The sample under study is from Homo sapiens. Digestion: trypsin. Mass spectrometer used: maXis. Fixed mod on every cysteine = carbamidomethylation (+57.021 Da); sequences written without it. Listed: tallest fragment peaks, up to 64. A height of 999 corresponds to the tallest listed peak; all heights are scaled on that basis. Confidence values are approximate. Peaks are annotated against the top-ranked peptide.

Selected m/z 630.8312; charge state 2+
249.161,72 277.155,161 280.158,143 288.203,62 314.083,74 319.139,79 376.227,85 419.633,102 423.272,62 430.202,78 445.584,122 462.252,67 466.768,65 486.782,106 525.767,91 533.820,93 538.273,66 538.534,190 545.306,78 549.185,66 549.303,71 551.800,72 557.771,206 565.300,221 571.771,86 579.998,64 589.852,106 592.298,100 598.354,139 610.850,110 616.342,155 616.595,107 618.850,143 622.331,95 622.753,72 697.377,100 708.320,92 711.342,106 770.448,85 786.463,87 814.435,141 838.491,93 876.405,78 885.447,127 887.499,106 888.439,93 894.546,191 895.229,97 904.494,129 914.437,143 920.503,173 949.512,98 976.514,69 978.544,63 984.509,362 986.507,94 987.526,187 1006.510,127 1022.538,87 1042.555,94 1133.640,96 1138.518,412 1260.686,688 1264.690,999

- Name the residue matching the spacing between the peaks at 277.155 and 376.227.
  Observed 99.072, residue mass 99.068, matched to valine (V).

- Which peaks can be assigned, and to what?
  697.377 y5
885.447 y7
984.509 y8
549.303 y9++
277.155 b2
376.227 b3
814.435 b7
557.771 b9++
430.202 y3-NH3
249.161 a2

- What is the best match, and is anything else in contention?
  {"YIVMGHIYHK": "99%"}